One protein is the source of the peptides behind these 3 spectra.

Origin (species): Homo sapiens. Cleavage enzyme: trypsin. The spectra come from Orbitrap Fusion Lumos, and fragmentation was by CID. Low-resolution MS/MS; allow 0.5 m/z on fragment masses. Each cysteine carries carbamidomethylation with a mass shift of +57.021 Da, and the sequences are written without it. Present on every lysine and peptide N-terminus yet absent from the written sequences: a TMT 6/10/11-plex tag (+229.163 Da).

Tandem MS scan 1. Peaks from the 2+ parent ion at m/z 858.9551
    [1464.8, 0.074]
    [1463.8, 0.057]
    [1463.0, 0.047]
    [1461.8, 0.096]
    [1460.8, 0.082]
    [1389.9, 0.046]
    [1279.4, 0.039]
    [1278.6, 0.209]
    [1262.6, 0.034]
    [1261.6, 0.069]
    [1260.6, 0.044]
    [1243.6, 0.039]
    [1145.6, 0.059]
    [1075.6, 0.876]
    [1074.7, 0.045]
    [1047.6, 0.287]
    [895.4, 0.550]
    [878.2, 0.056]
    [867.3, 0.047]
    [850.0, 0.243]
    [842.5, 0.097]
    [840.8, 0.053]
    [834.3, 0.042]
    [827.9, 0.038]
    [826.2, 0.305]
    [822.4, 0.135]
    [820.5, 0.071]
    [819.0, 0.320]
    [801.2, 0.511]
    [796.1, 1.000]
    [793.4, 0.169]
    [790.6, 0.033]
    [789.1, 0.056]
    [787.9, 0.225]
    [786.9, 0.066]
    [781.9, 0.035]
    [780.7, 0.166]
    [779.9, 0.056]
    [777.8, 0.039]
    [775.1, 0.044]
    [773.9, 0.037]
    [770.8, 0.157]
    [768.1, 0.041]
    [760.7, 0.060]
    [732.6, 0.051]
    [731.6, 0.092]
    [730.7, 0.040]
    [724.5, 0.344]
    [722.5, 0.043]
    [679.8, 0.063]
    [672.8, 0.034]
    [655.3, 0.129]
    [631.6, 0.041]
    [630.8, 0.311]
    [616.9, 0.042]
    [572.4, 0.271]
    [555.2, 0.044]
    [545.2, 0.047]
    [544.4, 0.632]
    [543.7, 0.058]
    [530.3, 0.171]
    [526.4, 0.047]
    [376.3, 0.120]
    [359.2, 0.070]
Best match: EGRPPEPT[Phospho]PAK
Match confidence: very strong
Not ruled out: n/a
Identified fragments:
    [1464.8, 0.074] ?
    [1463.8, 0.057] ?
    [1463.0, 0.047] ?
    [1461.8, 0.096] ?
    [1460.8, 0.082] ?
    [1389.9, 0.046] ?
    [1279.4, 0.039] ?
    [1278.6, 0.209] ?
    [1262.6, 0.034] ?
    [1261.6, 0.069] ?
    [1260.6, 0.044] y10-H3PO4
    [1243.6, 0.039] b10-H3PO4
    [1145.6, 0.059] ?
    [1075.6, 0.876] b8-H3PO4
    [1074.7, 0.045] ?
    [1047.6, 0.287] y8-H3PO4
    [895.4, 0.550] b6
    [878.2, 0.056] ?
    [867.3, 0.047] ?
    [850.0, 0.243] p-H2O++
    [842.5, 0.097] ?
    [840.8, 0.053] ?
    [834.3, 0.042] ?
    [827.9, 0.038] ?
    [826.2, 0.305] ?
    [822.4, 0.135] y5
    [820.5, 0.071] ?
    [819.0, 0.320] ?
    [801.2, 0.511] ?
    [796.1, 1.000] ?
    [793.4, 0.169] ?
    [790.6, 0.033] ?
    [789.1, 0.056] ?
    [787.9, 0.225] ?
    [786.9, 0.066] ?
    [781.9, 0.035] ?
    [780.7, 0.166] ?
    [779.9, 0.056] ?
    [777.8, 0.039] ?
    [775.1, 0.044] ?
    [773.9, 0.037] ?
    [770.8, 0.157] ?
    [768.1, 0.041] ?
    [760.7, 0.060] ?
    [732.6, 0.051] ?
    [731.6, 0.092] ?
    [730.7, 0.040] ?
    [724.5, 0.344] y5-H3PO4
    [722.5, 0.043] ?
    [679.8, 0.063] ?
    [672.8, 0.034] ?
    [655.3, 0.129] ?
    [631.6, 0.041] ?
    [630.8, 0.311] y10-H3PO4++
    [616.9, 0.042] ?
    [572.4, 0.271] b3
    [555.2, 0.044] b3-NH3
    [545.2, 0.047] ?
    [544.4, 0.632] y3 or a3
    [543.7, 0.058] ?
    [530.3, 0.171] ?
    [526.4, 0.047] y3-H2O
    [376.3, 0.120] y1
    [359.2, 0.070] ?

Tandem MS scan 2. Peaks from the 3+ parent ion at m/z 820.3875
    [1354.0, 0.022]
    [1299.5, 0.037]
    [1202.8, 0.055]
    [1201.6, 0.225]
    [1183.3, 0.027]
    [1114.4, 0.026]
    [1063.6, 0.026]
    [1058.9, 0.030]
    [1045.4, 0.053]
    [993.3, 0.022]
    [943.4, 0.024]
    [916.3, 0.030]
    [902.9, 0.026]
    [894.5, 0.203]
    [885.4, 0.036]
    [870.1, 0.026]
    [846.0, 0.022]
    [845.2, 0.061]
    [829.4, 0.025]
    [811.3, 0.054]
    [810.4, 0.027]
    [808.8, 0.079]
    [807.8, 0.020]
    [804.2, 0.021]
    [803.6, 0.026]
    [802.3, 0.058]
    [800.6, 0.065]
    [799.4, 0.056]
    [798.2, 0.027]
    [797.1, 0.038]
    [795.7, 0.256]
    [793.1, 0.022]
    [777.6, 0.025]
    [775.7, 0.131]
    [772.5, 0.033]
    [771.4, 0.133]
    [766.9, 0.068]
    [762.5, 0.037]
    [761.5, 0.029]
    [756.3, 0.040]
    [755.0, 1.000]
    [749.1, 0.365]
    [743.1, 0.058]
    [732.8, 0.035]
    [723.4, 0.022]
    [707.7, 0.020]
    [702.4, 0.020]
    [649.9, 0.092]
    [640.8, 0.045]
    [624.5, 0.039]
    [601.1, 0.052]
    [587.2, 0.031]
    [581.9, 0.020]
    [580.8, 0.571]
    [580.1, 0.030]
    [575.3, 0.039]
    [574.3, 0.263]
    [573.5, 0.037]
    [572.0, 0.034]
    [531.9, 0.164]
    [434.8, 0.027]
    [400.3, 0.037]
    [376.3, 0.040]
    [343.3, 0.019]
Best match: LPQSSSSES[Phospho]SPPS[Phospho]PQPTK
Match confidence: strong
Not ruled out: LPQSSSSESS[Phospho]PPS[Phospho]PQPTK - very weak
Same sequence; the site is what is uncertain.
Identified fragments for the leading candidate:
    [1354.0, 0.022] ?
    [1299.5, 0.037] b10
    [1202.8, 0.055] b10-H3PO4 isotope
    [1201.6, 0.225] b10-H3PO4
    [1183.3, 0.027] ?
    [1114.4, 0.026] b9-H3PO4
    [1063.6, 0.026] y7
    [1058.9, 0.030] y17++
    [1045.4, 0.053] ?
    [993.3, 0.022] ?
    [943.4, 0.024] ?
    [916.3, 0.030] ?
    [902.9, 0.026] y14++
    [894.5, 0.203] b15-H3PO4++ or y14-NH3++
    [885.4, 0.036] ?
    [870.1, 0.026] ?
    [846.0, 0.022] ?
    [845.2, 0.061] ?
    [829.4, 0.025] b6
    [811.3, 0.054] ?
    [810.4, 0.027] y13-H3PO4++
    [808.8, 0.079] ?
    [807.8, 0.020] ?
    [804.2, 0.021] ?
    [803.6, 0.026] ?
    [802.3, 0.058] ?
    [800.6, 0.065] ?
    [799.4, 0.056] y5
    [798.2, 0.027] ?
    [797.1, 0.038] ?
    [795.7, 0.256] ?
    [793.1, 0.022] ?
    [777.6, 0.025] ?
    [775.7, 0.131] ?
    [772.5, 0.033] ?
    [771.4, 0.133] ?
    [766.9, 0.068] y12-H3PO4++
    [762.5, 0.037] ?
    [761.5, 0.029] ?
    [756.3, 0.040] ?
    [755.0, 1.000] ?
    [749.1, 0.365] ?
    [743.1, 0.058] ?
    [732.8, 0.035] ?
    [723.4, 0.022] y11-H3PO4++
    [707.7, 0.020] ?
    [702.4, 0.020] y4
    [649.9, 0.092] b11-H3PO4++
    [640.8, 0.045] ?
    [624.5, 0.039] y9++
    [601.1, 0.052] ?
    [587.2, 0.031] ?
    [581.9, 0.020] ?
    [580.8, 0.571] y8++
    [580.1, 0.030] ?
    [575.3, 0.039] ?
    [574.3, 0.263] y3
    [573.5, 0.037] ?
    [572.0, 0.034] ?
    [531.9, 0.164] y8-H3PO4++
    [434.8, 0.027] y6-H3PO4++
    [400.3, 0.037] ?
    [376.3, 0.040] y1
    [343.3, 0.019] b1

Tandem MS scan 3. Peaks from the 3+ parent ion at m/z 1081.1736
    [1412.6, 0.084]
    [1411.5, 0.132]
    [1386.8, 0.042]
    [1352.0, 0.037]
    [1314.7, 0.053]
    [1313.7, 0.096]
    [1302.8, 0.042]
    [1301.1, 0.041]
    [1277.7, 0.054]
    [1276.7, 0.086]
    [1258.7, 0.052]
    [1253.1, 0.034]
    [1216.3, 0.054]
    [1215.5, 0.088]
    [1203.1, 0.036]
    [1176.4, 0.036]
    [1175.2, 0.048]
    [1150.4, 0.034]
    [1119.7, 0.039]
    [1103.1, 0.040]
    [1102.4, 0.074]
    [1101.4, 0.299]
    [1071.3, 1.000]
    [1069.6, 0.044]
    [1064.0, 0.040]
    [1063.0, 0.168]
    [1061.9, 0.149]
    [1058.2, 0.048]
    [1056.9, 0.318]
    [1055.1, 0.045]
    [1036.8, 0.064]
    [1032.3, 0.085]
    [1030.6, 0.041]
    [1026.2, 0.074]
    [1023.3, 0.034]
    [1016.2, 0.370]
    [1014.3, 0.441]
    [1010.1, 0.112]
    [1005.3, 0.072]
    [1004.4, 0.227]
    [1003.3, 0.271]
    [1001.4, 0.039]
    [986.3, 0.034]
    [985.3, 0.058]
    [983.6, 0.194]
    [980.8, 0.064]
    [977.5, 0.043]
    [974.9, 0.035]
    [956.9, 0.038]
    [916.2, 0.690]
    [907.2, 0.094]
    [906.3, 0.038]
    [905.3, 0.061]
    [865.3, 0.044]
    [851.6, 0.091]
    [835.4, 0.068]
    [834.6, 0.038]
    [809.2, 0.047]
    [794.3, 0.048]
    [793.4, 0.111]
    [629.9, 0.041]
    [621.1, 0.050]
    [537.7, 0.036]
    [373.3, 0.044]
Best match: HGGSPQPLATTPLSQEPVNPPS[Phospho]EAS[Phospho]PTR
Match confidence: strong
Not ruled out: HGGSPQPLATTPLSQEPVNPPSEAS[Phospho]PT[Phospho]R - very weak
Same sequence; the site is what is uncertain.
Identified fragments for the leading candidate:
    [1412.6, 0.084] y12 isotope
    [1411.5, 0.132] y12
    [1386.8, 0.042] ?
    [1352.0, 0.037] ?
    [1314.7, 0.053] y12-H3PO4 isotope
    [1313.7, 0.096] y12-H3PO4
    [1302.8, 0.042] b24-H3PO4++
    [1301.1, 0.041] ?
    [1277.7, 0.054] b11 isotope
    [1276.7, 0.086] b11
    [1258.7, 0.052] b11-H2O
    [1253.1, 0.034] ?
    [1216.3, 0.054] y10 isotope
    [1215.5, 0.088] y10
    [1203.1, 0.036] b22-H3PO4++
    [1176.4, 0.036] ?
    [1175.2, 0.048] ?
    [1150.4, 0.034] ?
    [1119.7, 0.039] b20++
    [1103.1, 0.040] ?
    [1102.4, 0.074] y9 isotope
    [1101.4, 0.299] y9
    [1071.3, 1.000] b19++
    [1069.6, 0.044] ?
    [1064.0, 0.040] ?
    [1063.0, 0.168] ?
    [1061.9, 0.149] b19-H2O++
    [1058.2, 0.048] ?
    [1056.9, 0.318] ?
    [1055.1, 0.045] ?
    [1036.8, 0.064] ?
    [1032.3, 0.085] ?
    [1030.6, 0.041] ?
    [1026.2, 0.074] ?
    [1023.3, 0.034] ?
    [1016.2, 0.370] ?
    [1014.3, 0.441] b18++
    [1010.1, 0.112] ?
    [1005.3, 0.072] ?
    [1004.4, 0.227] ?
    [1003.3, 0.271] y9-H3PO4
    [1001.4, 0.039] ?
    [986.3, 0.034] ?
    [985.3, 0.058] ?
    [983.6, 0.194] y17++
    [980.8, 0.064] ?
    [977.5, 0.043] ?
    [974.9, 0.035] ?
    [956.9, 0.038] ?
    [916.2, 0.690] b16++
    [907.2, 0.094] y7
    [906.3, 0.038] ?
    [905.3, 0.061] ?
    [865.3, 0.044] ?
    [851.6, 0.091] b15++
    [835.4, 0.068] ?
    [834.6, 0.038] ?
    [809.2, 0.047] y7-H3PO4
    [794.3, 0.048] b6 isotope
    [793.4, 0.111] b6
    [629.9, 0.041] ?
    [621.1, 0.050] ?
    [537.7, 0.036] ?
    [373.3, 0.044] y3

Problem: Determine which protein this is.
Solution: Serine/arginine repetitive matrix protein 2 (SRRM2, Q9UQ35).